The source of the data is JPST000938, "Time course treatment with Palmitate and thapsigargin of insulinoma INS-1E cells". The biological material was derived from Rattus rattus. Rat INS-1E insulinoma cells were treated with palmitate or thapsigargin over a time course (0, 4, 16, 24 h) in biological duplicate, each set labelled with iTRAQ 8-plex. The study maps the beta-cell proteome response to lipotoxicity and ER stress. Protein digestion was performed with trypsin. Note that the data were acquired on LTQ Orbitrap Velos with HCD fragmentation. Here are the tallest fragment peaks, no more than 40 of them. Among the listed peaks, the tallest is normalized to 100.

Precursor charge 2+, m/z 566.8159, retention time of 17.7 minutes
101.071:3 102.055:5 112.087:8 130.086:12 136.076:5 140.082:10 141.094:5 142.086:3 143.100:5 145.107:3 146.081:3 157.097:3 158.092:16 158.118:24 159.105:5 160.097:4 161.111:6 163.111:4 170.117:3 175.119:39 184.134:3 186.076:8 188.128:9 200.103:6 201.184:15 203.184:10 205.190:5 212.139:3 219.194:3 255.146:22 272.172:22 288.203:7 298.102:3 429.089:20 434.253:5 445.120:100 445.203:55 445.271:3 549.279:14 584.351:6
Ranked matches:
1. [+304.2054]-EDAQLPR (98%)
Calculated mass: 1131.6191 Da; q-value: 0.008; From protein: Small ArfGAP2 (Smap2, A0A8J8XM71); Residues: 179-185; Residues whose order the peaks leave open: A3-L5
Peak identities: 101.071: imm. Q, 102.055: imm. E, 112.087: imm. R-NH3, 158.092: y1-NH3, 175.119: y1, 255.146: y2-NH3, 272.172: y2, 434.253: b1, 549.279: b2, 584.351: y5